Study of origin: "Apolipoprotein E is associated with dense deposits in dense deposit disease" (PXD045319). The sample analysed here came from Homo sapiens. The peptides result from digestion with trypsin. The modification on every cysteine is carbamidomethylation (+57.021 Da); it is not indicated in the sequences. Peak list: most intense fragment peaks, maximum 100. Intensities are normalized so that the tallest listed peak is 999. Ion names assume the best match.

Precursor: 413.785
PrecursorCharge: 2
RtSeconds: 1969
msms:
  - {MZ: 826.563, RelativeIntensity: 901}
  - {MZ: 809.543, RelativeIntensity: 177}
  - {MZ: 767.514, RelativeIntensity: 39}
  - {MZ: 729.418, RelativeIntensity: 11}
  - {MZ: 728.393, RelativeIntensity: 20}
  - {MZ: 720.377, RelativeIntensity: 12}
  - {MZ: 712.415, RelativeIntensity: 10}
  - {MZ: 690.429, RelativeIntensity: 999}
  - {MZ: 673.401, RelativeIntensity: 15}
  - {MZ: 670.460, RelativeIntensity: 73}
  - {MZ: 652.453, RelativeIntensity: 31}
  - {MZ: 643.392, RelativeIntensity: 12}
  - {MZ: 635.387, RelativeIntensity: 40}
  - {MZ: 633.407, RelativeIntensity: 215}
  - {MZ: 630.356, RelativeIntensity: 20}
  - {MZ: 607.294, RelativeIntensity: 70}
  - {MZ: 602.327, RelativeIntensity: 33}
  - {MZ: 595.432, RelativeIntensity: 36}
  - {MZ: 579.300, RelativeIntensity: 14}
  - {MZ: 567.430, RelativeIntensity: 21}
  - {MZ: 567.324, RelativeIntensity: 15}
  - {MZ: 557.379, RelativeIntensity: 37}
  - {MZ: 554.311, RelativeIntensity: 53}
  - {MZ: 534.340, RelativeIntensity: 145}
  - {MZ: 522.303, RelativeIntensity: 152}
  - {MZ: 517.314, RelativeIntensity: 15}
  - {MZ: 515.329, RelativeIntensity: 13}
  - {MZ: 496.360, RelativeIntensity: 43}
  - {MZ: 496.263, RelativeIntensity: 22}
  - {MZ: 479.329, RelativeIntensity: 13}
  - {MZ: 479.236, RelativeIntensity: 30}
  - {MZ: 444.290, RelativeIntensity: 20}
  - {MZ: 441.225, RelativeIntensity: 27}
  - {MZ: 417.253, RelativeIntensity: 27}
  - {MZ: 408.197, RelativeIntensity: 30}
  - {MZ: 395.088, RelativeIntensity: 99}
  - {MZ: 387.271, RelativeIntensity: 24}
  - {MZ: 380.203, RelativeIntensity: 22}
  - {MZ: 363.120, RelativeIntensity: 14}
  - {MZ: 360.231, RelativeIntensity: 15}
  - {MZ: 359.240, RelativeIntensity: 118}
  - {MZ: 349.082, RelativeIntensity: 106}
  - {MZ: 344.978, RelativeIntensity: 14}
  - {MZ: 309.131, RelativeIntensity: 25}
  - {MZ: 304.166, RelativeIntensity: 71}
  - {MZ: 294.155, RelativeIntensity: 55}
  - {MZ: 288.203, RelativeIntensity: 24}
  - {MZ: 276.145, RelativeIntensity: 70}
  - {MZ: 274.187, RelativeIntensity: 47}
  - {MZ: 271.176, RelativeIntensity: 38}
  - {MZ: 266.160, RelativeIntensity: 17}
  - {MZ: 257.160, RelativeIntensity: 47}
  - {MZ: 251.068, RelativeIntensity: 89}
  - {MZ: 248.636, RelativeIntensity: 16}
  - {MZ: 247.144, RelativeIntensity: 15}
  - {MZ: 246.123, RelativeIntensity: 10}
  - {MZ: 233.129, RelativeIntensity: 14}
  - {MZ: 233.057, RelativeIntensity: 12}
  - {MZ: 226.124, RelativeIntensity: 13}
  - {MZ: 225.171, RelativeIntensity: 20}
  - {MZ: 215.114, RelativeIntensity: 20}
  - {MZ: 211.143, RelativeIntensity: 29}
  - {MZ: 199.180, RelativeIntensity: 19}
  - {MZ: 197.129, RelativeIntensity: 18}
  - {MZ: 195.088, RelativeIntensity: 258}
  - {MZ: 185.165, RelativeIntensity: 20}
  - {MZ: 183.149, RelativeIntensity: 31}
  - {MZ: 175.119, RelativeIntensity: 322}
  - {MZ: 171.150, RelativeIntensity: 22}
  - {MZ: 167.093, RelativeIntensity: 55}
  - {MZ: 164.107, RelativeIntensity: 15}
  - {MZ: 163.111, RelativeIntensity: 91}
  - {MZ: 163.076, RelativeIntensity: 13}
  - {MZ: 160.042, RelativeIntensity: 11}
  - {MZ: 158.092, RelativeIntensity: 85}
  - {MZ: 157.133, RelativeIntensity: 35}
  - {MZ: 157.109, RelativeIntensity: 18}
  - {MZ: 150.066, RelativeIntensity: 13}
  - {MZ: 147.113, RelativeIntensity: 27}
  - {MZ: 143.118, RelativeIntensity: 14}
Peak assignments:
ion	m/z
precursor	826.56
y1	175.12
y1-NH3	158.09
y6	670.46
b4	496.36
y5	557.38
b5	595.43
b6	652.45
a5	567.43
y2-NH3	215.11
y4	444.29
y1-H2O	157.11
b4-NH3	479.33
Candidate: RLILVGR (prob. 90%)
Modified residues: none; Molecular formula: C37H71N13O8; Theoretical neutral mass: 825.5549 Da; Cleavages seen: 6 of 6; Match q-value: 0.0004; Taxon: Homo sapiens; Neutral mass: 825.555 Da; Order not shown by the fragments: none
Probably co-isolated: HGVFLVR/2 at m/z 414.25, with b2 195.09, y2 274.19, b3 294.16, y3 387.27, b4 441.23, y4 534.34, b5 554.31, y5 633.41, y6 690.43